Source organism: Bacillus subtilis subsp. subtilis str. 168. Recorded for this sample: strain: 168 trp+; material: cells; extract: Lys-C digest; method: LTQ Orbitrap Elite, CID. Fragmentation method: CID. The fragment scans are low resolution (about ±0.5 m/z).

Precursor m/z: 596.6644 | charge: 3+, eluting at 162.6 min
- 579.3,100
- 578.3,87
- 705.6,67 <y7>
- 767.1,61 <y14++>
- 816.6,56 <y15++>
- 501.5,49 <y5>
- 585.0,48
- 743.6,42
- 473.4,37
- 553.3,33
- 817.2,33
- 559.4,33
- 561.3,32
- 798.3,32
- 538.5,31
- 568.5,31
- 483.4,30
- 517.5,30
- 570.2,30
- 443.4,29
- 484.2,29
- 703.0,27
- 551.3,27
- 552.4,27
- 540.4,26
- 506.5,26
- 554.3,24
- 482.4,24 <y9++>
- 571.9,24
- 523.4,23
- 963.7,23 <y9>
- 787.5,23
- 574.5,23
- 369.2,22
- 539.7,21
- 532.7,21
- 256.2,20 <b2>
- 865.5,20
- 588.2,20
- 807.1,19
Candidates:
  (carb)-IVLDDLIEEGFGALIK (medium)
Precursor neutral mass: 1786.971 Da